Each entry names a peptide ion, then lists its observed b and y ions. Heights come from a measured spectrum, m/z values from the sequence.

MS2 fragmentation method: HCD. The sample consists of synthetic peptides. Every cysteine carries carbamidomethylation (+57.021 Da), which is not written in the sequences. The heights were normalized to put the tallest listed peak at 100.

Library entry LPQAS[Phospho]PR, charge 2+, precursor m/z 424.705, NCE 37
```
    175.119: 20 y1
    211.144: 4 b2
    272.172: 100 y2
    339.203: 1 b3
    368.163: 14 y6²⁺
    439.170: 2 y3
    510.207: 4 y4
    735.319: 3 y6
```

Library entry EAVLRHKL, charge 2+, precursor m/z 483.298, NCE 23
```
    201.087: 11 b2
    260.197: 15 y2
    300.155: 5 b3
    383.258: 14 y6²⁺
    397.256: 5 y3
    417.751: 100 b7²⁺
    418.777: 16 y7²⁺
    553.357: 7 y4
    569.341: 6 b5
    666.441: 21 y5
    706.399: 12 b6
    765.509: 10 y6
```

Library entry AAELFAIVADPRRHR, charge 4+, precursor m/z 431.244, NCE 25
```
    143.081: 34 b2
    175.119: 4 y1
    241.149: 14 y5³⁺
    272.124: 13 b3
    336.193: 6 y8³⁺
    361.220: 100 y5²⁺
    373.888: 10 y9³⁺
    385.208: 5 b4
    397.567: 11 y10³⁺
    418.734: 4 y6²⁺
    446.590: 29 y11³⁺
    454.252: 22 y7²⁺
    484.285: 22 y12³⁺
    503.786: 73 y8²⁺
    527.299: 21 y13³⁺
    532.277: 4 b5
    550.978: 15 y14³⁺
    560.328: 53 y9²⁺
    595.847: 72 y10²⁺
    603.314: 6 b6
    669.381: 60 y11²⁺
    716.398: 2 b7
    725.923: 11 y12²⁺
```

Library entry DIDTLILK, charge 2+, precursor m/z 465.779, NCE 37
```
    147.113: 50 y1
    229.118: 31 b2
    260.197: 100 y2
    373.281: 44 y3
    486.365: 12 y4
    587.413: 25 y5
    702.440: 81 y6
```

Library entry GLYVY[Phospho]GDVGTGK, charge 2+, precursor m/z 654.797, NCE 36
```
    147.113: 15 y1
    171.113: 16 b2
    204.134: 26 y2
    305.182: 24 y3
    334.176: 34 b3
    362.203: 65 y4
    433.245: 1 b4
    461.272: 51 y5
    488.213: 31 y9²⁺
    569.744: 11 y10²⁺
    576.299: 10 y6
    633.320: 47 y7
    676.274: 1 b5
    876.350: 100 y8
    975.418: 42 y9
    1138.482: 12 y10
```

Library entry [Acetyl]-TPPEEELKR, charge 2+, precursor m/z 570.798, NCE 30
```
    175.119: 3 y1
    450.743: 13 y7²⁺
    499.269: 100 y8²⁺
    674.383: 1 y5
    803.426: 2 y6
    900.479: 12 y7
    997.531: 2 y8
```